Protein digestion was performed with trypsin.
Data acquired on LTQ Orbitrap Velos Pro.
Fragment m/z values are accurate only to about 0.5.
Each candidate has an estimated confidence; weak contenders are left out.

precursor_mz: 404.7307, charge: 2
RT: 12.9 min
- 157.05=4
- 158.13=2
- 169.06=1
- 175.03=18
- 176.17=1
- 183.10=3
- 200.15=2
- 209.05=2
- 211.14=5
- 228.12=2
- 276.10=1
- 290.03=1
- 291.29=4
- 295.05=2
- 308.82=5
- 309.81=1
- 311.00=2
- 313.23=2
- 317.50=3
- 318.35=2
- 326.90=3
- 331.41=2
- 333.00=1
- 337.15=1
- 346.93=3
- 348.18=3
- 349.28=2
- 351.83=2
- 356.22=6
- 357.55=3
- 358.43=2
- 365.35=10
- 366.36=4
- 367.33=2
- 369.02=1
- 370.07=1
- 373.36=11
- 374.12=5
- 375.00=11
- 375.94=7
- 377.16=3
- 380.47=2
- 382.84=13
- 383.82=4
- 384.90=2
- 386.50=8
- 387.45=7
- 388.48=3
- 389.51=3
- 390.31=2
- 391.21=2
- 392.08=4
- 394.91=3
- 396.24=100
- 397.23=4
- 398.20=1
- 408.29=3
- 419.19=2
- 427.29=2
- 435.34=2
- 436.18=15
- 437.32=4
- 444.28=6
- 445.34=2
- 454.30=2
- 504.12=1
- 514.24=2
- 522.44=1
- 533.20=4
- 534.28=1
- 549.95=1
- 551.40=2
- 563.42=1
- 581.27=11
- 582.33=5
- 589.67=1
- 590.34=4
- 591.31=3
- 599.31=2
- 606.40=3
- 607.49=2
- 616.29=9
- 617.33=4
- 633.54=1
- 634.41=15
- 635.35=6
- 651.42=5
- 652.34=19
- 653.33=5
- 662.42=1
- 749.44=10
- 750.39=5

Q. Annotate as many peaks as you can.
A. 175.03 y(1) | 200.15 a(2) | 211.14 b(2)-17 | 348.18 b(3)-17 | 356.22 y(3)-17 | 365.35 b(3) | 373.36 y(3) | 419.19 b(4)-17 | 436.18 b(4) | 437.32 b(4) M+1 | 444.28 y(4) | 445.34 y(4) M+1 | 533.20 b(5) | 534.28 b(5) M+1 | 581.27 y(5) | 582.33 y(5) M+1 | 616.29 b(6)-18 | 634.41 b(6) | 652.34 y(6) | 653.33 y(6) M+1

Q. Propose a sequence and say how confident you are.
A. RAHAPTR
Confidence: very high, 99%

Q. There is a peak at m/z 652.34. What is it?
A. Assignment for m/z 652.34: y(6), i.e. the last 6 residues (AHAPTR), charge 1+.

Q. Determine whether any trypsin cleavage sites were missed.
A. Missed cleavage count: 1; located after R1.

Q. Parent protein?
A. Galactofuranosyltransferase GlfT2 (glfT2, O53585), residues 37 to 43.